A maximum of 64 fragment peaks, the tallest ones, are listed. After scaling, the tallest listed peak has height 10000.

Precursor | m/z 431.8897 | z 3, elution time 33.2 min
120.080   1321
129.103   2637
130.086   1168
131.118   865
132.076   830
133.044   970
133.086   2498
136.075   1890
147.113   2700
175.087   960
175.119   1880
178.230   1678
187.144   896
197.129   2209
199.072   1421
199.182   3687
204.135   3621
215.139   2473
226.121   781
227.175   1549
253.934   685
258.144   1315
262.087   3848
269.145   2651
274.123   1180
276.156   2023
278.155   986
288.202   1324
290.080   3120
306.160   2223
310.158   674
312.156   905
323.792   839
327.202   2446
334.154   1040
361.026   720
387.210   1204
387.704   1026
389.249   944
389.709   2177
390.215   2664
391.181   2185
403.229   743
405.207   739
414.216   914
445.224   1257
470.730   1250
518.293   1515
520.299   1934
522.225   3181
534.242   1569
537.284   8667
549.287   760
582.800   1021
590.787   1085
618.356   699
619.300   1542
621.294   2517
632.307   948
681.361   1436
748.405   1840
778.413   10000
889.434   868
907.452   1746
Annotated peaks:
mz,ion
147.113,y1
389.249,y3
518.293,y4
681.361,y5
778.413,y6
389.709,y6(2+)
907.452,y7
534.242,y8(2+)
590.787,y9(2+)
227.175,b2
387.210,b3
129.103,y1-H2O
130.086,y1-NH3
889.434,y7-H2O
445.224,y7-H2O(2+)
199.182,a2
632.307,internal PYENK
133.044,C(cam) immonium
136.075,Y immonium
Leading candidate: LLC(+57.02)EPYENKK
Confidence: secure
PTMs: carbamidomethylation on C3; Precursor error: +2.9 ppm; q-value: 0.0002; Source protein: Prominin-1 (Prom1, O54990); Position in protein: 515-524

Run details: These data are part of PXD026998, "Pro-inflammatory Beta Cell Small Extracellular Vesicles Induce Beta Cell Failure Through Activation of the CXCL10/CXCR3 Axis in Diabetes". Source organism: Mus musculus. Experimental condition: strain: MIN6; material: small extracellular vesicles from beta cells. Cleavage enzyme: trypsin. MS instrument: Orbitrap Fusion Lumos | fragmentation: HCD.